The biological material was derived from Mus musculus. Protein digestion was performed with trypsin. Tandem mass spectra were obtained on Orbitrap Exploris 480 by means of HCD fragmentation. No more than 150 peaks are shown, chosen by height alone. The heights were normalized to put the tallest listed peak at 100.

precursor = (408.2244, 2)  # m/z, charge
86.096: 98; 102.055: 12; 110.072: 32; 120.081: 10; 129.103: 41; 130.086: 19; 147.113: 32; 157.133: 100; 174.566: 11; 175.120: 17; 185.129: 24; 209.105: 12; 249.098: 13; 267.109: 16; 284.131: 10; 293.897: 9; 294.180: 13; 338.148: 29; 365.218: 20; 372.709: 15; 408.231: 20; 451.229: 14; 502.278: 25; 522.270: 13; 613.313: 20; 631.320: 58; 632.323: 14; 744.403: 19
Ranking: {"ALEHAFK": "99%"}
Formula: C38H58N10O10; Theoretical neutral mass: 814.4337 Da; Explained intensity: 91%; Bond coverage: 6 of 6
Identified fragments: 147.113 (y1), 294.180 (y2), 365.218 (y3), 502.278 (y4), 631.320 (y5), 744.403 (y6), 372.709 (y6²⁺), 185.129 (b2), 451.229 (b4), 522.270 (b5), 129.103 (y1-H2O), 130.086 (y1-NH3), 613.313 (y5-H2O), 157.133 (a2), 209.105 (internal HA), 249.098 (internal EH-H2O), 267.109 (internal EH), 338.148 (internal EHA), 86.096 (Imm-L/I), 102.055 (Imm-E), 110.072 (Imm-H), 120.081 (Imm-F), 632.323 (y5 13C)